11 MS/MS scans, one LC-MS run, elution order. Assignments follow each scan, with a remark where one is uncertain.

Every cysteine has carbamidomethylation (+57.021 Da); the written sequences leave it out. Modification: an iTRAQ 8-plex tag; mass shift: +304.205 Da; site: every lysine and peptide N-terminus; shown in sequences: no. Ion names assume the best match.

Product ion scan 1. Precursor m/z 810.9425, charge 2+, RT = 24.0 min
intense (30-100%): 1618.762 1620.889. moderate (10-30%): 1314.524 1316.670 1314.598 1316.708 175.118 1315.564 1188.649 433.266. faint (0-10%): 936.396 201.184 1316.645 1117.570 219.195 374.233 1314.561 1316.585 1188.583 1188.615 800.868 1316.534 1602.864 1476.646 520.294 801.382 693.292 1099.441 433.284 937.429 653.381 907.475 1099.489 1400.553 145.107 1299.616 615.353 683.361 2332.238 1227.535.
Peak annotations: 175.118 [y1 +R] | 615.353 [y6] | 1117.570 [y11] | 1188.615 [y12 +A] | 433.266 [b1 +Q] | 907.475 [b6]
Candidate sequences:
  QASQGMVGQLAAR | 0.90
Chemical formula: C60[13C]7H117N22[15N]O21S
Matched intensity: 10%
Bonds covered: 5 of 12
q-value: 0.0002

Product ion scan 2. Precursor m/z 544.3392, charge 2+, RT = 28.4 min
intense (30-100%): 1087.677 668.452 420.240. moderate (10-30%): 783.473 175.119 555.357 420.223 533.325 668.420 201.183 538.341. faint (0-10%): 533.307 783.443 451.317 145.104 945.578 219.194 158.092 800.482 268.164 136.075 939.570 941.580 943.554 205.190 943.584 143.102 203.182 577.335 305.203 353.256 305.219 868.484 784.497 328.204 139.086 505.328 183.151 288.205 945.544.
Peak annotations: 175.119 [y1 +R] | 288.205 [y2 +I] | 555.357 [y5 +PLG] | 668.452 [y6 +I] | 420.240 [b1 +D] | 533.325 [b2 +I] | 800.482 [b5 +PLG] | 158.092 [y1-17] | 538.341 [y5-17] | 505.328 [a2] | 1087.677 [parent] | 268.164 [int. PLG]
Candidate sequences:
  DIPLGIR | 0.95
Chemical formula: C42[13C]7H86N13[15N]O13
Matched intensity: 58%
Bonds covered: 4 of 6
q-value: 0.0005

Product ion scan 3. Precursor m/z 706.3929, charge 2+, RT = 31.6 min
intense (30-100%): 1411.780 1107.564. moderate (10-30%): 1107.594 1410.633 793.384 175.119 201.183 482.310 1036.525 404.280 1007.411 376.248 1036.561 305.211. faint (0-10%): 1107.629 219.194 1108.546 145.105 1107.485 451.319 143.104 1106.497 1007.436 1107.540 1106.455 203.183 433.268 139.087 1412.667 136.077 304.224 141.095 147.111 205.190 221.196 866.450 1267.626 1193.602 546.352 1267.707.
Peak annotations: 175.119 [y1 +R] | 866.450 [y7] | 1036.525 [y9 +GL] | 376.248 [b1 +A] | 433.268 [b2 +G] | 546.352 [b3 +L] | 1411.780 [parent] | 305.211 [tag ion]
Candidate sequences:
  AGLSQSLFER | 0.90
Chemical formula: C55[13C]7H102N17[15N]O19
Matched intensity: 36%
Bonds covered: 4 of 9
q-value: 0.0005

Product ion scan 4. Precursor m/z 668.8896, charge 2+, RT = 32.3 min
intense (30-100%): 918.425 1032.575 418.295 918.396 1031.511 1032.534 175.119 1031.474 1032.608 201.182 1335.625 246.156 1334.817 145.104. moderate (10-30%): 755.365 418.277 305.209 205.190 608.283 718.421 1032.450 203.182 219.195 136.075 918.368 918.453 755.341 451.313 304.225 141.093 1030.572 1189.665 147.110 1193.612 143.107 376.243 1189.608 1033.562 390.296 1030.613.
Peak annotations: 175.119 [y1 +R] | 718.421 [y6]
Candidate sequences:
  SGGIVISPFR | 0.60
  none of these | 0.40

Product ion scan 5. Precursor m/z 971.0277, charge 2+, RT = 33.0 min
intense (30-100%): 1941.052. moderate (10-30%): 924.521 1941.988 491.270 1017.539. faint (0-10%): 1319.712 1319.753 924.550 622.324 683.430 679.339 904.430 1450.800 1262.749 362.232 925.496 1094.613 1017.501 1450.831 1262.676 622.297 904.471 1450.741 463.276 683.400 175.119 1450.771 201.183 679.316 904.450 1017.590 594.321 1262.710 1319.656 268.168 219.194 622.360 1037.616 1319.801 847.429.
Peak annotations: 175.119 [y1 +R] | 924.521 [y10] | 1037.616 [y11 +I] | 1094.613 [y12 +G] | 1262.710 [y14 +PA] | 1319.753 [y15 +G] | 1450.771 [y16 +M] | 362.232 [b1 +G] | 491.270 [b2 +E] | 622.324 [b3 +M] | 679.339 [b4 +G] | 847.429 [b6 +PA] | 904.450 [b7 +G] | 1017.539 [b8 +I] | 463.276 [a2] | 594.321 [a3] | 1941.052 [parent] | 268.168 [int. GIP]
Candidate sequences:
  GEMGPAGIPGAP(ox)GLIGAR | 0.45
  GEMGPAGIP(ox)GAPGLIGAR | 0.45
These differ only in where the modification sits.

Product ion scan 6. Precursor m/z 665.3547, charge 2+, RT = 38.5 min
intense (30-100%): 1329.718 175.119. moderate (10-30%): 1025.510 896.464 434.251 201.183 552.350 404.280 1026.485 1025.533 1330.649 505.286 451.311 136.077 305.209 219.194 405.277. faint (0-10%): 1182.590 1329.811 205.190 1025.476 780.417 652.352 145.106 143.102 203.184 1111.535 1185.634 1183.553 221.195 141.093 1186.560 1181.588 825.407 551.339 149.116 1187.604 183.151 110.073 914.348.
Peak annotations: 175.119 [y1 +R] | 825.407 [y6] | 896.464 [y7 +A] | 434.251 [b1 +E] | 505.286 [b2 +A] | 652.352 [b3 +F] | 780.417 [b4 +Q] | 305.209 [tag ion]
Candidate sequences:
  EAFQLFDR | 0.99
Chemical formula: C54[13C]7H92N15[15N]O17
Matched intensity: 24%
Bonds covered: 5 of 7
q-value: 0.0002

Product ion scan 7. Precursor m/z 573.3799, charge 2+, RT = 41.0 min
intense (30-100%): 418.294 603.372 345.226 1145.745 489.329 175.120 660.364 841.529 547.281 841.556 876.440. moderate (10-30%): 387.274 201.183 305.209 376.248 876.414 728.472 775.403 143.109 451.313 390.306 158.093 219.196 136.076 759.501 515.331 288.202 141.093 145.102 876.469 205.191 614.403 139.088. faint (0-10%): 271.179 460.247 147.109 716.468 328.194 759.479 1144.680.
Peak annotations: 175.120 [y1 +R] | 288.202 [y2 +I] | 387.274 [y3 +V] | 728.472 [y6 +IID] | 418.294 [b1 +L] | 759.501 [b4 +IID] | 158.093 [y1-17] | 271.179 [y2-17] | 390.306 [a1]
Candidate sequences:
  LIIDVIR | 0.90
Chemical formula: C46[13C]7H96N13[15N]O13
Matched intensity: 25%
Bonds covered: 4 of 6
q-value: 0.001

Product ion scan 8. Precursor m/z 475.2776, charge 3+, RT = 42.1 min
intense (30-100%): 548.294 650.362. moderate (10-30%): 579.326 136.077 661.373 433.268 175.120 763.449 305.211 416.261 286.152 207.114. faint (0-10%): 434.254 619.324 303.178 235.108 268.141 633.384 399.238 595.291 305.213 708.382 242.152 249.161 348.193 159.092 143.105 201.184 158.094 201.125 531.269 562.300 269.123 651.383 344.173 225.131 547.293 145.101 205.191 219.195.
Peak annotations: 175.120 [y1 +R] | 303.178 [y2 +Q] | 416.261 [y3 +L] | 579.326 [y4 +Y] | 650.362 [y5 +A] | 763.449 [y6 +L] | 433.268 [b1 +Q] | 548.294 [b2 +D] | 661.373 [b3 +L] | 158.094 [y1-17] | 286.152 [y2-17] | 399.238 [y3-17] | 562.300 [y4-17] | 531.269 [b2-17] | 633.384 [a3] | 207.114 [int. AY-28] | 235.108 [int. AY] | 242.152 [int. LQ] | 348.193 [int. LAY] | 136.077 [Imm-Y] | 305.213 [tag ion]
Candidate sequences:
  QDLLAYLQR | 0.99
Chemical formula: C57[13C]7H106N17[15N]O18
Matched intensity: 78%
Bonds covered: 8 of 8
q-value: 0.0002

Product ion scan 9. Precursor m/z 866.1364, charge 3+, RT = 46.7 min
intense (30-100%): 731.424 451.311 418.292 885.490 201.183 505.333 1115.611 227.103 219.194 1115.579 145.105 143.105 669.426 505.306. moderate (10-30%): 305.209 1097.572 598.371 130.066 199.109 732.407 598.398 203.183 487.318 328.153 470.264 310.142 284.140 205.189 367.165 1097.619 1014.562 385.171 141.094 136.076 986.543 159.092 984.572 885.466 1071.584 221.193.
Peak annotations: 451.311 [y1 +K] | 598.398 [y2 +F] | 669.426 [y3 +A] | 885.490 [y5 +TD] | 984.572 [y6 +V] | 418.292 [b1 +L] | 505.333 [b2 +S] | 731.424 [b4 +PE] | 1014.562 [b6 +PW] | 1115.611 [b7 +T] | 732.407 [y11-18^2] | 487.318 [b2-18] | 1097.572 [b7-18] | 199.109 [int. TP] | 227.103 [int. PE] | 284.140 [int. PW] | 310.142 [int. TPE-18] | 328.153 [int. TPE] | 385.171 [int. PETG] | 159.092 [Imm-W]
Candidate sequences:
  LSPEPWTPETGLVTDAFK | 0.99
Chemical formula: C106[13C]14H186N26[15N]2O35
Matched intensity: 59%
Bonds covered: 10 of 17
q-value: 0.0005

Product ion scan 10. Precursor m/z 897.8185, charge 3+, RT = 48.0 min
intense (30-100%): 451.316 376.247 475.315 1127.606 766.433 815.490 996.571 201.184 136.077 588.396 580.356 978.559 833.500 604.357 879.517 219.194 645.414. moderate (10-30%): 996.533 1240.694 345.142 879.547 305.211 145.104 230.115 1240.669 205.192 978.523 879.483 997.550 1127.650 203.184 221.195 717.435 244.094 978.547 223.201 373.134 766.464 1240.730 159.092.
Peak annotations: 451.316 [y1 +K] | 580.356 [y2 +E] | 766.433 [y3 +W] | 879.517 [y4 +L] | 376.247 [b1 +A] | 475.315 [b2 +V] | 588.396 [b3 +I] | 645.414 [b4 +G] | 833.500 [b6 +ST] | 996.571 [b7 +Y] | 1127.606 [b8 +M] | 1240.694 [b9 +L] | 815.490 [b6-18] | 978.559 [b7-18] | 244.094 [int. QD] | 373.134 [int. QDE] | 136.077 [Imm-Y] | 159.092 [Imm-W] | 305.211 [tag ion]
Candidate sequences:
  AVIGSTYMLTQDEVLWEK | 0.99
Chemical formula: C108[13C]14H195N27[15N]2O36S
Matched intensity: 67%
Bonds covered: 12 of 17
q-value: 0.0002

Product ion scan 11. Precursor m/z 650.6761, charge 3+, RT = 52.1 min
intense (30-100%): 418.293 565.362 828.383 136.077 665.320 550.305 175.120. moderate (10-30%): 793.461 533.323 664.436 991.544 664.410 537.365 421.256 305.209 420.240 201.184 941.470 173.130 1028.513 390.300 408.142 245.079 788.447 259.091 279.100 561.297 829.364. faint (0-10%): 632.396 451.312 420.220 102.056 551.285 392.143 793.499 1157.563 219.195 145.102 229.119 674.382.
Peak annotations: 175.120 [y1 +R] | 421.256 [y3 +FV] | 550.305 [y4 +E] | 665.320 [y5 +D] | 828.383 [y6 +Y] | 941.470 [y7 +I] | 1028.513 [y8 +S] | 1157.563 [y9 +E] | 418.293 [b1 +L] | 565.362 [b2 +F] | 664.436 [b3 +V] | 793.461 [b4 +E] | 991.544 [b6-18] | 390.300 [a1] | 537.365 [a2] | 229.119 [int. VE] | 245.079 [int. DE] | 259.091 [int. EE] | 392.143 [int. DEF] | 408.142 [int. YDE] | 102.056 [Imm-E] | 136.077 [Imm-Y] | 305.209 [tag ion]
Candidate sequences:
  LFVEESIYDEFVR | 0.99
Chemical formula: C84[13C]7H136N19[15N]O27
Matched intensity: 77%
Bonds covered: 11 of 12
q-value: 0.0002

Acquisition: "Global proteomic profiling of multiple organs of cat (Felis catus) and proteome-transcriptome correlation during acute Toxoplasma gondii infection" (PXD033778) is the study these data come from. Derived from Felis catus. Digestion of the proteins employed trypsin. Tandem mass spectra were obtained on TripleTOF 5600.